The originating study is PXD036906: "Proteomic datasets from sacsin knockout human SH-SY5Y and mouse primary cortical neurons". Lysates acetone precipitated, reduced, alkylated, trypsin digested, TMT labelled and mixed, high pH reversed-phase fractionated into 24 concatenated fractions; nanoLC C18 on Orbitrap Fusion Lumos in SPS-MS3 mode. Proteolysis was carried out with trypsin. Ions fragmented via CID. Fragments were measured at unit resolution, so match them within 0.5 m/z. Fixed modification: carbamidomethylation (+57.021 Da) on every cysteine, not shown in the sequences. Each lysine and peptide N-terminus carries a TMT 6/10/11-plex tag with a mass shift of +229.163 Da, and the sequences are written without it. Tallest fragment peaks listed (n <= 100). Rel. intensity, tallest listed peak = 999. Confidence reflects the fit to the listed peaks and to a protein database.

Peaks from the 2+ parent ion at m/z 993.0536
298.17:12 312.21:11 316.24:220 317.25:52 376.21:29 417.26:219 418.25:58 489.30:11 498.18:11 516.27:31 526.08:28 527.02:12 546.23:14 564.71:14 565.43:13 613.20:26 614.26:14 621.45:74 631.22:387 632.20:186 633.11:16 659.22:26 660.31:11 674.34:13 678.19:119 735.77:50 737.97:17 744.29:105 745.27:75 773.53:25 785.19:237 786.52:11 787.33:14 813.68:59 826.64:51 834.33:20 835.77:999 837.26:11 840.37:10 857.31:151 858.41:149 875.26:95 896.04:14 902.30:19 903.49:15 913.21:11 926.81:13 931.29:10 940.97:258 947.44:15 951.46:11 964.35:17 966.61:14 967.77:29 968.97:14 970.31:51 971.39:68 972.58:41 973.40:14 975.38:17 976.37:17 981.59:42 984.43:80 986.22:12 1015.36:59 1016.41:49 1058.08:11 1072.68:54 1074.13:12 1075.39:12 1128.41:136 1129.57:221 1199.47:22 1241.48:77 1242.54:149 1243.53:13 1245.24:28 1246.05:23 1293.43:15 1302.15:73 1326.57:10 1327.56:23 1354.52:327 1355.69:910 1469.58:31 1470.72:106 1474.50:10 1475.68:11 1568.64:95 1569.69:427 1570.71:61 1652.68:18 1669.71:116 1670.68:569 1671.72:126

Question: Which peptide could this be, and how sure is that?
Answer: SENVQDLLLLDVTPLS
Assignment confidence: 0.99

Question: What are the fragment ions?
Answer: 316.24 is y3 +PLS | 417.26 is y4 +T | 516.27 is y5 +V | 631.22 is y6 +D | 744.29 is y7 +L | 857.31 is y8 +L | 970.31 is y9 +L | 659.22 is b4 | 1015.36 is b7 +QDL | 1128.41 is b8 +L | 1241.48 is b9 +L | 1354.52 is b10 +L | 1469.58 is b11 +D | 1568.64 is b12 +V | 1669.71 is b13 +T | 613.20 is y6-18 | 632.20 is y6 13C | 660.31 is b4 13C

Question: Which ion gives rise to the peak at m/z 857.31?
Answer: m/z 857.31 is identified as y8, representing the last 8 residues (LLDVTPLS), charge 1+.